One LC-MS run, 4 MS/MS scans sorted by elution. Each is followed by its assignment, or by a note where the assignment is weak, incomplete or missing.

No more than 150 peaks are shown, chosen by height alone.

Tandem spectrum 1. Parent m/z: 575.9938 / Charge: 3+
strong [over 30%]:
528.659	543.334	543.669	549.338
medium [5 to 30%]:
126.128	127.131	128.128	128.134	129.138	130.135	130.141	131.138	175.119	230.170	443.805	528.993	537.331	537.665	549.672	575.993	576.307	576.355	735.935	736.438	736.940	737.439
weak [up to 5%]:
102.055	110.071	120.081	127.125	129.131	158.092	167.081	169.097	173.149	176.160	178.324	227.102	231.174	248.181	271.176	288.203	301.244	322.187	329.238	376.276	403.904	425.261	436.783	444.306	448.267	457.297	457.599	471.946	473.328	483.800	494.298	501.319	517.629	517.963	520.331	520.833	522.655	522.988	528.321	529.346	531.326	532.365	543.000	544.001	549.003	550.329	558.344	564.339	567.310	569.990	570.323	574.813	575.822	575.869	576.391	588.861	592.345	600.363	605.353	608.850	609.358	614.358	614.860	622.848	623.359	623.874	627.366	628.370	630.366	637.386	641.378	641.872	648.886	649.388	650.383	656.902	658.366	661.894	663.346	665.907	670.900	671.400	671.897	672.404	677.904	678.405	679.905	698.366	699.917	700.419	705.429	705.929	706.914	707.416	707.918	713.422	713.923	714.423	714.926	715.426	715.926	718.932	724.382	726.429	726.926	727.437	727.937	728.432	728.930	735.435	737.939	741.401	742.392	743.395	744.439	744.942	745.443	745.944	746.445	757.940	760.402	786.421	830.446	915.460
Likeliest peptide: [TMT6plex]-VQTS[Phospho]DK[TMT6plex]QLLR (prob. 0.95)
Fragment assignments:
m/z 126.128: tag reporter
m/z 127.125: tag reporter
m/z 127.131: tag reporter
m/z 128.128: tag reporter
m/z 128.134: tag reporter
m/z 129.131: tag reporter
m/z 129.138: tag reporter
m/z 130.135: tag reporter
m/z 130.141: tag reporter
m/z 131.138: tag reporter
m/z 158.092: y1-17
m/z 175.119: y1
m/z 230.170: intact tag
m/z 231.174: intact tag isotope
m/z 271.176: y2-17
m/z 288.203: y2
m/z 301.244: a1
m/z 329.238: b1
m/z 443.805: y5(2+)
m/z 444.306: y5(2+) isotope
m/z 457.297: b2
m/z 501.319: y6(2+)
m/z 529.346: y4
m/z 543.334: precursor-98(3+)
m/z 543.669: precursor-98(3+) isotope
m/z 544.001: precursor-98(3+) 2nd isotope
m/z 550.329: b6-98(2+)
m/z 558.344: b3
m/z 569.990: precursor-18(3+)
m/z 570.323: precursor-18(3+) isotope
m/z 575.993: precursor(3+)
m/z 614.358: b7-98(2+)
m/z 614.860: b7-98(2+) isotope
m/z 627.366: b4-98
m/z 650.383: y9-98(2+)
m/z 663.346: b7(2+)
m/z 670.900: b8-98(2+)
m/z 671.400: b8-98(2+) isotope
m/z 671.897: b8-98(2+) 2nd isotope
m/z 672.404: b8-98(2+) 3rd isotope
m/z 727.437: b9-98(2+)
m/z 727.937: b9-98(2+) isotope
m/z 728.432: b9-98(2+) 2nd isotope
m/z 728.930: b9-98(2+) 3rd isotope
m/z 742.392: b5-98
m/z 743.395: b5-98 isotope

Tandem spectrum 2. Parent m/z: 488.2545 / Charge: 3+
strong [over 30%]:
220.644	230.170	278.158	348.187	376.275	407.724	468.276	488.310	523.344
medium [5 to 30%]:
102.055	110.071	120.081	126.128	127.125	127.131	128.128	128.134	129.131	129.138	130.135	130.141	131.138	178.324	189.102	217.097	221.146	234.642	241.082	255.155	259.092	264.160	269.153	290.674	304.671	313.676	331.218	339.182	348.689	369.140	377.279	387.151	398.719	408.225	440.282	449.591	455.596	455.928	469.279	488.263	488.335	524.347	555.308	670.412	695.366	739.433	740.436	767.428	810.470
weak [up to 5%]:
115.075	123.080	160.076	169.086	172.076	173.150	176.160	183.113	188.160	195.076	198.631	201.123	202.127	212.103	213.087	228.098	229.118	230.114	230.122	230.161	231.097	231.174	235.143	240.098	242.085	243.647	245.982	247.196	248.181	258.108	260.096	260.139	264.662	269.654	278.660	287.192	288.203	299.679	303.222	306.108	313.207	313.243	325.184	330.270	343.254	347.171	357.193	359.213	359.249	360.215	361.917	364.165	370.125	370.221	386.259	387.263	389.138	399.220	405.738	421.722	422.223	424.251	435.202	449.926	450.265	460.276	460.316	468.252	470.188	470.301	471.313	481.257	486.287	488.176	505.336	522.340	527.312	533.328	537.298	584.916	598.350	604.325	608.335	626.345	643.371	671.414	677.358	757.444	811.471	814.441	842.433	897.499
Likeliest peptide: [TMT6plex]-THSAS[Phospho]FFK[TMT6plex] (prob. 0.99)
Fragment assignments:
m/z 110.071: imm H
m/z 120.081: imm F
m/z 126.128: tag reporter
m/z 127.125: tag reporter
m/z 127.131: tag reporter
m/z 128.128: tag reporter
m/z 128.134: tag reporter
m/z 129.131: tag reporter
m/z 129.138: tag reporter
m/z 130.135: tag reporter
m/z 130.141: tag reporter
m/z 131.138: tag reporter
m/z 230.170: intact tag
m/z 231.174: intact tag isotope
m/z 234.642: b2(2+)
m/z 235.143: b2(2+) isotope
m/z 269.153: b3-18(2+)
m/z 269.654: b3-18(2+) isotope
m/z 278.158: b3(2+)
m/z 278.660: b3(2+) isotope
m/z 303.222: a1
m/z 304.671: b4-18(2+)
m/z 313.676: b4(2+)
m/z 331.218: b1
m/z 348.187: b5-98(2+)
m/z 348.689: b5-98(2+) isotope
m/z 359.249: y1-17
m/z 370.221: y4-98(2+)
m/z 376.275: y1
m/z 377.279: y1 isotope
m/z 405.738: y5-98(2+)
m/z 421.722: b6-98(2+)
m/z 422.223: b6-98(2+) isotope
m/z 440.282: a2
m/z 450.265: b2-18
m/z 455.596: precursor-98(3+)
m/z 455.928: precursor-98(3+) isotope
m/z 468.276: b2
m/z 469.279: b2 isotope
m/z 505.336: y2-18
m/z 523.344: y2
m/z 524.347: y2 isotope
m/z 527.312: a3
m/z 537.298: b3-18
m/z 555.308: b3
m/z 598.350: a4
m/z 608.335: b4-18
m/z 626.345: b4
m/z 670.412: y3
m/z 671.414: y3 isotope
m/z 695.366: b5-98
m/z 739.433: y4-98
m/z 740.436: y4-98 isotope
m/z 810.470: y5-98
m/z 811.471: y5-98 isotope
m/z 842.433: b6-98
m/z 897.499: y6-98

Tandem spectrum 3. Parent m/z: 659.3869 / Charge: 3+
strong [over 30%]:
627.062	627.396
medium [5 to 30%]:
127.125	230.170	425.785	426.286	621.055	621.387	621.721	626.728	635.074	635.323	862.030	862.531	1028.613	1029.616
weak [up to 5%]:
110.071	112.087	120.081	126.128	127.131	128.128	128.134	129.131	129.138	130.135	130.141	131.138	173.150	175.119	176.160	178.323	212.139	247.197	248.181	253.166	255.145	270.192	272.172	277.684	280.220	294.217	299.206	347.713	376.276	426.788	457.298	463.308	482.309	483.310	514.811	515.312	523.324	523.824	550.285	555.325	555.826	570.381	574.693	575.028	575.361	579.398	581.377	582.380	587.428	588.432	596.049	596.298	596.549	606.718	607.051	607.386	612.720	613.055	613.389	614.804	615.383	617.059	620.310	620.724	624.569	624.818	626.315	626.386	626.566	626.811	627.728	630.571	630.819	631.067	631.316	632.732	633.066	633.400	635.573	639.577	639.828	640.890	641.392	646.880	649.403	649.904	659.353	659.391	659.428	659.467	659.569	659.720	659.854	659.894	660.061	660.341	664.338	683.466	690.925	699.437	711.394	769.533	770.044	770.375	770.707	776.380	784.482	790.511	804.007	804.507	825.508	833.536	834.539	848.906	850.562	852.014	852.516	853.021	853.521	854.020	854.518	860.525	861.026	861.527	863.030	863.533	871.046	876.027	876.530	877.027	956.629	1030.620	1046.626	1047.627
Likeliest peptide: [TMT6plex]-K[TMT6plex]LS[Phospho]SGDLRVPIPR (prob. 0.55); or [TMT6plex]-K[TMT6plex]LSS[Phospho]GDLRVPIPR (prob. 0.45)
These differ only in where the modification sits.
Fragment assignments under the best match:
m/z 112.087: imm R-17
m/z 126.128: tag reporter
m/z 127.125: tag reporter
m/z 127.131: tag reporter
m/z 128.128: tag reporter
m/z 128.134: tag reporter
m/z 129.131: tag reporter
m/z 129.138: tag reporter
m/z 130.135: tag reporter
m/z 130.141: tag reporter
m/z 131.138: tag reporter
m/z 175.119: y1
m/z 230.170: intact tag
m/z 255.145: y2-17
m/z 272.172: y2
m/z 294.217: b1(2+)
m/z 425.785: y7(2+)
m/z 426.286: y7(2+) isotope
m/z 426.788: y7(2+) 2nd isotope
m/z 457.298: b5-98(2+)
m/z 482.309: y4
m/z 483.310: y4 isotope
m/z 514.811: b6-98(2+)
m/z 515.312: b6-98(2+) isotope
m/z 555.325: y10(2+)
m/z 581.377: y5
m/z 582.380: y5 isotope
m/z 587.428: b1
m/z 588.432: b1 isotope
m/z 626.728: precursor-98(3+)
m/z 649.403: b8-98(2+)
m/z 649.904: b8-98(2+) isotope
m/z 659.391: precursor(3+)
m/z 769.533: b3-98
m/z 804.007: b11-98(2+)
m/z 833.536: y7-17
m/z 834.539: y7-17 isotope
m/z 850.562: y7
m/z 1028.613: b6-98
m/z 1029.616: b6-98 isotope
m/z 1030.620: b6-98 2nd isotope

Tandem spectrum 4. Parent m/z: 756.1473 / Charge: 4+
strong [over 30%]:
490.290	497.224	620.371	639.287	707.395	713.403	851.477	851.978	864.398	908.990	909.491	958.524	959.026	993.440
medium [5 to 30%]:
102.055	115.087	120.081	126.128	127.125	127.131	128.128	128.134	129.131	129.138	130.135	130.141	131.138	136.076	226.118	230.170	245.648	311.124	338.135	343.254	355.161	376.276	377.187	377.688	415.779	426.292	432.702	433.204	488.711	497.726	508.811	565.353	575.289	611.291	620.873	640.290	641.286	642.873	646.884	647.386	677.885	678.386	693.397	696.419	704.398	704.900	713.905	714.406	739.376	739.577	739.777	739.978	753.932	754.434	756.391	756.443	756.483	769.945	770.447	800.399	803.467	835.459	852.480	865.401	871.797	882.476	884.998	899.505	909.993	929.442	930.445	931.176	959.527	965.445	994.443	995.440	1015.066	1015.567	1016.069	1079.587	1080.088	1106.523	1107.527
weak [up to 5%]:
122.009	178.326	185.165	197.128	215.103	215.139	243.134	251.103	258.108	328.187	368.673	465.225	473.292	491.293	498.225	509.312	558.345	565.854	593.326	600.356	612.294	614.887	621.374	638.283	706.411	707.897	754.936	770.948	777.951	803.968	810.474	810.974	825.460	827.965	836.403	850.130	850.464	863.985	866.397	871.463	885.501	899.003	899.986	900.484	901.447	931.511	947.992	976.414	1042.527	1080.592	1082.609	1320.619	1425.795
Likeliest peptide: [TMT6plex]-LM[Oxidation]C[Methylthio]PQEIVDYIADK[TMT6plex]K[TMT6plex]DVYE (prob. 0.99)
Fragment assignments:
m/z 102.055: imm E
m/z 126.128: tag reporter
m/z 127.125: tag reporter
m/z 127.131: tag reporter
m/z 128.128: tag reporter
m/z 128.134: tag reporter
m/z 129.131: tag reporter
m/z 129.138: tag reporter
m/z 130.135: tag reporter
m/z 130.141: tag reporter
m/z 131.138: tag reporter
m/z 136.076: imm Y
m/z 215.103: VD internal
m/z 215.139: EI-28 internal
m/z 226.118: PQ internal
m/z 230.170: intact tag
m/z 243.134: EI internal
m/z 258.108: QE internal
m/z 311.124: y2
m/z 328.187: IVD internal
m/z 343.254: b1
m/z 355.161: PQE internal
m/z 426.292: b2-64
m/z 473.292: DK[TMT6plex] internal
m/z 490.290: b2
m/z 491.293: b2 isotope
m/z 575.289: b3-64
m/z 611.291: a3
m/z 612.294: a3 isotope
m/z 620.371: y6(2+)
m/z 620.873: y6(2+) isotope
m/z 621.374: y6(2+) 2nd isotope
m/z 639.287: b3
m/z 640.290: b3 isotope
m/z 677.885: y7(2+)
m/z 678.386: y7(2+) isotope
m/z 704.398: y8-18(2+)
m/z 704.900: y8-18(2+) isotope
m/z 713.403: y8(2+)
m/z 713.905: y8(2+) isotope
m/z 714.406: y8(2+) 2nd isotope
m/z 769.945: y9(2+)
m/z 770.447: y9(2+) isotope
m/z 770.948: y9(2+) 2nd isotope
m/z 800.399: b5-64
m/z 836.403: a5
m/z 851.477: y10(2+)
m/z 851.978: y10(2+) isotope
m/z 852.480: y10(2+) 2nd isotope
m/z 864.398: b5
m/z 865.401: b5 isotope
m/z 866.397: b5 2nd isotope
m/z 871.463: b16(3+)
m/z 871.797: b16(3+) isotope
m/z 882.476: y5
m/z 899.986: y11-18(2+)
m/z 900.484: y11-18(2+) isotope
m/z 908.990: y11(2+)
m/z 909.491: y11(2+) isotope
m/z 909.993: y11(2+) 2nd isotope
m/z 929.442: b6-64
m/z 930.445: b6-64 isotope
m/z 958.524: y12(2+)
m/z 959.026: y12(2+) isotope
m/z 959.527: y12(2+) 2nd isotope
m/z 965.445: a6
m/z 976.414: b6-17
m/z 993.440: b6
m/z 994.443: b6 isotope
m/z 995.440: b6 2nd isotope
m/z 1015.066: y13(2+)
m/z 1015.567: y13(2+) isotope
m/z 1016.069: y13(2+) 2nd isotope
m/z 1042.527: b7-64
m/z 1079.587: y14(2+)
m/z 1080.088: y14(2+) isotope
m/z 1080.592: y14(2+) 2nd isotope
m/z 1106.523: b7
m/z 1107.527: b7 isotope
m/z 1320.619: b9
m/z 1425.795: y8

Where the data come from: Sample origin: Mus musculus. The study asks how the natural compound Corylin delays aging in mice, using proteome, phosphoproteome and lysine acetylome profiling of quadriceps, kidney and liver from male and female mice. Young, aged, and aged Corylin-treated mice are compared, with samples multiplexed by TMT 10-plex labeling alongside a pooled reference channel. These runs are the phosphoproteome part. Conditions of this sample: strain: C57BL/6J; material: quadriceps muscle; extract: TiO2 phosphopeptide enrichment (acetyl-lysine flow-through); sex: male; mixed groups: young, aged, aged + Corylin, pooled reference. Proteins were cut into peptides with trypsin. MS/MS acquired on Orbitrap Fusion Lumos.